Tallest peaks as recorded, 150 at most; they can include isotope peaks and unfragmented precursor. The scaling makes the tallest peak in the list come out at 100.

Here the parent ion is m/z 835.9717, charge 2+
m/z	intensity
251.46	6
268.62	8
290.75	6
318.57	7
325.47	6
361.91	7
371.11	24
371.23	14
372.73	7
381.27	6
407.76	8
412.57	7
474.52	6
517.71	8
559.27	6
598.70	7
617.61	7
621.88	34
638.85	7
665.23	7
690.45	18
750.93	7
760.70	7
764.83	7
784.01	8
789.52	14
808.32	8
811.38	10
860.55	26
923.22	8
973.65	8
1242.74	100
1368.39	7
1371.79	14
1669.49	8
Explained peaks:
y6 690.45
y7 +V 789.52
y8 +A 860.55
y9 +L 973.65
y12 +PDG 1242.74
y12 2+ 621.88
y13 +Q[+0.9840] 1371.79
y14 2+ +Q[+0.9840] 750.93
b8 811.38
Proposed sequence: AVQ[+0.9840]Q[+0.9840]PDGLAVLGIFLK (prob. 0.85)
Molecular formula: C78H127N17O23; Precursor mass error: -0.1 ppm; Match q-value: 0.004; Order taken from the database: A1-V2, P5-G7, L11-K16

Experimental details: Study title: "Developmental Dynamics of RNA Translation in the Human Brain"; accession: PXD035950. Organism: Homo sapiens. Sample details: material: cerebral cortex; time: adult. Peptides were generated by digestion with trypsin. Spectra were recorded on LTQ Orbitrap Velos using CID fragmentation.